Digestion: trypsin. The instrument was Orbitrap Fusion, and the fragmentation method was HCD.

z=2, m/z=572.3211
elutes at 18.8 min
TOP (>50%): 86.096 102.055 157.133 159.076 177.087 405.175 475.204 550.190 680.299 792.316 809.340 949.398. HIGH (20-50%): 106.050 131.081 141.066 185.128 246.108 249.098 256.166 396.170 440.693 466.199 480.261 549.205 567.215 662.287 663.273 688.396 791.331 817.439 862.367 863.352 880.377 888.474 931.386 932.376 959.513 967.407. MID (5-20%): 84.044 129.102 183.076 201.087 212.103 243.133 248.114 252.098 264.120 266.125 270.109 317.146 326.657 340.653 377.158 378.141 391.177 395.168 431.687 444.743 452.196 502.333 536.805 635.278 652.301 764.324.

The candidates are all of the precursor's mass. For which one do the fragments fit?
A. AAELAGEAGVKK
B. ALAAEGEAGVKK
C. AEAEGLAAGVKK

B fits best.

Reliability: 0.99
What each peak is: 502.333 = y5, 688.396 = y7, 817.439 = y8, 888.474 = y9, 444.743 = y9^2, 959.513 = y10, 480.261 = y10^2, 536.805 = y11^2, 185.128 = b2, 256.166 = b3, 129.102 = y1-18, 157.133 = a2, 84.044 = imm(E-18), 86.096 = imm(L/I), 102.055 = imm(E)